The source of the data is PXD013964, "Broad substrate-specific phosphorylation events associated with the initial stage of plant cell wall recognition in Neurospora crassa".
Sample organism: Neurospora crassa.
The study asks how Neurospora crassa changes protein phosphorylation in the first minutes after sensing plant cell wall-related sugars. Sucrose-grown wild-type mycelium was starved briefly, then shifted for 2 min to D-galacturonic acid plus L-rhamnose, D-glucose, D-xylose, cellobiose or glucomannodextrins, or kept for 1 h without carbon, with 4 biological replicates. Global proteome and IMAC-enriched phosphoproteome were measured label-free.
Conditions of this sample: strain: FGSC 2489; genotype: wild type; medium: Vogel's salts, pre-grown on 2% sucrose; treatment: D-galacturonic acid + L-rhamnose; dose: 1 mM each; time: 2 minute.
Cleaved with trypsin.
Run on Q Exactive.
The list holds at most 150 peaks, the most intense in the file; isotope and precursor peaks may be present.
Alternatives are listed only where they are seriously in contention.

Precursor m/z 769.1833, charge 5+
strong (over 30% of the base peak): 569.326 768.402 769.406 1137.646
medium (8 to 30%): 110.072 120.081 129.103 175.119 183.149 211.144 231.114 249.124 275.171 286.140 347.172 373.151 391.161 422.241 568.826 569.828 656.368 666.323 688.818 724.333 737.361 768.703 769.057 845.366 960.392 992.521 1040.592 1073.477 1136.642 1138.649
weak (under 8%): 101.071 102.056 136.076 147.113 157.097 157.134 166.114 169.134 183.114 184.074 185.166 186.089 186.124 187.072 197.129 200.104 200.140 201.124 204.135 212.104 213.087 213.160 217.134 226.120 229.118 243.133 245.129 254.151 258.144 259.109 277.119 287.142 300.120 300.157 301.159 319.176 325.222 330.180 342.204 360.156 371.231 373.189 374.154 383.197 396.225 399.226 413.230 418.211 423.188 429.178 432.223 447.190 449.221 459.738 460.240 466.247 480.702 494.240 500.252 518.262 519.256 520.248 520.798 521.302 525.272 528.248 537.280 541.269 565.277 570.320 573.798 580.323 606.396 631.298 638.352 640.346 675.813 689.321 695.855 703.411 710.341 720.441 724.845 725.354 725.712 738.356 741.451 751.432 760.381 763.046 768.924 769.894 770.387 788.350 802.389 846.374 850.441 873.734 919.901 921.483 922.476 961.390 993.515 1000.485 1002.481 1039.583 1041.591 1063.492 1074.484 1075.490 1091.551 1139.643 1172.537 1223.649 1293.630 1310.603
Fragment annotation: 101.071 [imm Q], 102.056 [a(1)], 110.072 [imm H], 120.081 [imm F], 175.119 [y(1)], 249.124 [a(2)], 259.109 [b(2)-H2O], 277.119 [b(2)], 286.140 [internal DAV], 287.142 [internal DAV iso1], 325.222 [internal PVK], 373.151 [b(3)-H2O], 374.154 [b(3)-H2O iso1], 391.161 [b(3)], 396.225 [internal PIAN], 399.226 [internal DAVL], 413.230 [y(3)], 422.241 [internal NPPL], 423.188 [y(7)^2+], 480.702 [y(8)^2+], 606.396 [internal PVKPIA], 788.350 [y(6)], 845.366 [y(7)], 846.374 [y(7) iso1], 873.734 [y(24)^3+], 919.901 [y(16)^2+], 960.392 [y(8)], 961.390 [y(8) iso1], 1073.477 [y(9)], 1074.484 [y(9) iso1], 1075.490 [y(9) iso2], 1172.537 [y(10)]
Interpretation: EFNLPVKPIANPPLVSGTEHVEDDAVLDGSC[Carbamidomethyl]QTHR
Estimated probability: 0.90
Modifications: carbamidomethylation on C31; Formula: C166H261N47O56S; Precursor error: +1.6 ppm; Intensity explained: 22%; Cleavages seen: 11 of 34; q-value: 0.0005; Protein match: glycerol-3-phosphate dehydrogenase (NCU05454, F5HHQ6); Taxon: Neurospora crassa